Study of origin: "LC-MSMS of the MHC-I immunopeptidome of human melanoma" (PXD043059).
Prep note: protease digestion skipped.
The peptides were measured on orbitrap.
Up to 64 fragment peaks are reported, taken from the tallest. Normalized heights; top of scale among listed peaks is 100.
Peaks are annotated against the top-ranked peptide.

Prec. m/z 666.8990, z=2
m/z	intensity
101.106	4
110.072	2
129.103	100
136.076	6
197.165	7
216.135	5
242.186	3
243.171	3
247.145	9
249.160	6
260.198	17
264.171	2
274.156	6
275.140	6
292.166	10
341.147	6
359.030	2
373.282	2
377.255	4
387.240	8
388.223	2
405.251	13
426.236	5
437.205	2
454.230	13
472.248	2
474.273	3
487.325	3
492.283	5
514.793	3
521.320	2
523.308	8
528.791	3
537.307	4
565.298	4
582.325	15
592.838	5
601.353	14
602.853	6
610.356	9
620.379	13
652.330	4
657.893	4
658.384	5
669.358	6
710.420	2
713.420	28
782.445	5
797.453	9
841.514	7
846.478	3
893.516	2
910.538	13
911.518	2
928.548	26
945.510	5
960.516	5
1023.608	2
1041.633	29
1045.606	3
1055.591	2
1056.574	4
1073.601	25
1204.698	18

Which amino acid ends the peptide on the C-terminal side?
Leucine or isoleucine (L/I)

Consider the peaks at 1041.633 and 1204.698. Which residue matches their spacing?
It works out to 163.065, which fits tyrosine (Y) (residue mass 163.063).

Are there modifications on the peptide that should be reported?
No reportable modification.

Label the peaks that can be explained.
101.106: a1, 136.076: Y immonium, 216.135: int. SK, 242.186: y2-H2O, 243.171: y2-NH3, 260.198: y2, 264.171: a2, 274.156: b2-H2O, 275.140: b2-NH3, 292.166: b2, 341.147: int. PEN, 373.282: y3, 377.255: a3, 387.240: b3-H2O, 388.223: b3-NH3, 405.251: b3, 454.230: int. PENL, 472.248: b8-NH3++, 474.273: b4-H2O, 487.325: y4, 492.283: b4, 521.320: y9++, 528.791: b9-NH3++, 537.307: b9++, 582.325: int. PENLK, 592.838: b10-NH3++, 601.353: b10++, 602.853: y10++, 620.379: b5, 657.893: precursor-H2O++, 658.384: precursor-NH3++, 713.420: y6, 841.514: y7, 846.478: b7, 910.538: y8-H2O, 911.518: y8-NH3, 928.548: y8, 960.516: b8, 1041.633: y9, 1045.606: a9, 1055.591: b9-H2O, 1056.574: b9-NH3, 1073.601: b9, 1204.698: y10

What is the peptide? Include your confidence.
KYISKPENLKL (confident, 99%)

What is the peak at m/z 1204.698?
At m/z 1204.698: y10, corresponding to the last 10 residues (YISKPENLKL), charge 1+.

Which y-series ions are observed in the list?
y2, y3, y4, y6, y7, y8, y9 and y10.